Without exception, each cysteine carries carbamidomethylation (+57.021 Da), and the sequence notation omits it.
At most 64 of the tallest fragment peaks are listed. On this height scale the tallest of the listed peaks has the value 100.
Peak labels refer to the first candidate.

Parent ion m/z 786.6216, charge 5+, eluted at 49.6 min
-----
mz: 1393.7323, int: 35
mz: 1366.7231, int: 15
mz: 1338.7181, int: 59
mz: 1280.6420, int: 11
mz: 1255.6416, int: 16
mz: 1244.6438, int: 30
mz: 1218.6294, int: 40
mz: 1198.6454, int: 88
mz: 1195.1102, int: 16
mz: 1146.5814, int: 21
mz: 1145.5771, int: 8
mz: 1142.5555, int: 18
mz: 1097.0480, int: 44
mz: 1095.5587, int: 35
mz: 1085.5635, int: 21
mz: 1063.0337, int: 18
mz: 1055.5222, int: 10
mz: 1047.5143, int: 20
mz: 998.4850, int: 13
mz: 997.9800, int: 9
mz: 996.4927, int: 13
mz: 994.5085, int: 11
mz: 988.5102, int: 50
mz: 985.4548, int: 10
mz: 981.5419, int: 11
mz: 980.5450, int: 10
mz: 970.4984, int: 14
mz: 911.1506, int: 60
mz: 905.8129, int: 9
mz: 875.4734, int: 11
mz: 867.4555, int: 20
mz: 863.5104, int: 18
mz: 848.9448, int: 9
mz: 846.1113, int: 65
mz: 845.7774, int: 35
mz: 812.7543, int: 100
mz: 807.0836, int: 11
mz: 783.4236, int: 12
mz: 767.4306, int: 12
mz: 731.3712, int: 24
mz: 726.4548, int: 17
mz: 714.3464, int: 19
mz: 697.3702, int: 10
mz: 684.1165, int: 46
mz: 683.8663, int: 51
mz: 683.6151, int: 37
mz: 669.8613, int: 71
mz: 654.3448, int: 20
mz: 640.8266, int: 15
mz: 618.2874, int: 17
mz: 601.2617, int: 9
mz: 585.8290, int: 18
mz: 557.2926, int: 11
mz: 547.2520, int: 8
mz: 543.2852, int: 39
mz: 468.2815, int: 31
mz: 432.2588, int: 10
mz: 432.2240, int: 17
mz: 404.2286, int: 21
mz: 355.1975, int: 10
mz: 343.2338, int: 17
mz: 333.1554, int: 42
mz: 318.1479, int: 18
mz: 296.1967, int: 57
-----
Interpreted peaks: 343.2338 -> y3, 726.4548 -> y7, 863.5104 -> y8, 432.2588 -> y8++, 1338.7181 -> y12, 669.8613 -> y12++, 783.4236 -> y15++, 848.9448 -> y16++, 994.5085 -> y18++, 1063.0337 -> y19++, 1218.6294 -> y22++, 812.7543 -> y22+++, 845.7774 -> y23+++, 911.1506 -> y25+++, 333.1554 -> b3, 432.2240 -> b4, 547.2520 -> b5, 618.2874 -> b6, 731.3712 -> b7, 988.5102 -> b9, 1085.5635 -> b10, 543.2852 -> b10++, 1198.6454 -> b11, 601.2617 -> b6-NH3, 714.3464 -> b7-NH3, 970.4984 -> b9-H2O, 404.2286 -> a4, 296.1967 -> int PVV, 355.1975 -> int KEP, 468.2815 -> int IKEP, 846.1113 -> y23+++ isotope
Interpretation: FANVDAIKEPIPVVPTIHYQMGGIPTNYHGQVVVPK
Certainty: confident
Formula: C182H282N46O49S
Monoisotopic mass: 3928.0710 Da
Share of listed intensity explained: 61%
Cleavages seen: 18 of 35
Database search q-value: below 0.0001
From protein: Succinate dehydrogenase flavoprotein subunit (sdhA, Q0K8F9)
Position in protein: 341-376
Precursor neutral mass: 3928.072 Da
Residues the ladder does not order: F1-N3, K8-E9, P12-V13, P15-I17, Y19-Q20, G22-I24, P25-Y28, G30-V33, V34-K36

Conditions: Sampled organism(s): Cupriavidus necator H16. Sample details: strain: H16 (DSM 428); genome: GCA_000009285.2; material: whole cells; setting: chemostat steady state; medium: minimal medium, ammonium limitation (fructose carbon source); dilution rate: 0.20 per hour. Cleavage enzyme: trypsin. Precursors were fragmented using HCD; instrument: Q Exactive HF.